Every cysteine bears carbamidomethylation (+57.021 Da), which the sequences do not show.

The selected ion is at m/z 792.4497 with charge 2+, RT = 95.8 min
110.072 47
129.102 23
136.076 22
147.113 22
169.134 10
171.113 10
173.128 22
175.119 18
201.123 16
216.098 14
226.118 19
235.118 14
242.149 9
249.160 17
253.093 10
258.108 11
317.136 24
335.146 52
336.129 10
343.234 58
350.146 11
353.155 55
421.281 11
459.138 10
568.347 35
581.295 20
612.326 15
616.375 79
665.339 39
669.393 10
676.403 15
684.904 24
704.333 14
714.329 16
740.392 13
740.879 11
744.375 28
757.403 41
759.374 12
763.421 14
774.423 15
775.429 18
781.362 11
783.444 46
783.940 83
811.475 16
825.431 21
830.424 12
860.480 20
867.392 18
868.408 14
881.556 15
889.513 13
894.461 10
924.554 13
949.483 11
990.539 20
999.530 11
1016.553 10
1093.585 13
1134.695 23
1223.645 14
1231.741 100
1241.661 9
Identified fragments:
y12	1231.74
p-NH3²⁺	783.94
y12²⁺	616.38
y3	343.23
b3	353.16
b3-H2O	335.15
H immonium	110.07
p-H2O²⁺	783.44
y5	568.35
y13²⁺	684.90
y1-H2O	129.10
y11	1134.70
y1	147.11
internal PQ	226.12
y8	811.48
b12-H2O²⁺	612.33
internal HP	235.12
b2	216.10
b12-H2O	1223.65
y9	924.55
internal PPII	421.28
b10-NH3	999.53
y6	669.39
b3-NH3	336.13
b10	1016.55
b12	1241.66
Best match: QSHPPIIAATPQPVK - 0.99
Modifications: none
Calculated monoisotopic mass: 1582.8831 Da
Mass error: +1.1 ppm
Bonds covered: 9 of 14
Protein: Bromodomain-containing protein 4 (BRD4, O60885)
Protein positions: 269-283
Precursor neutral mass: 1582.885 Da

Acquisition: Taxon: Homo sapiens. Recorded for this sample: material: peripheral blood mononuclear cell nuclear extract; treatment: none (nuclear proteome); extract: nuclear extract, FASP digest; method: label-free, SAX fractionation; fraction: SAX pH 11. These are HCD spectra.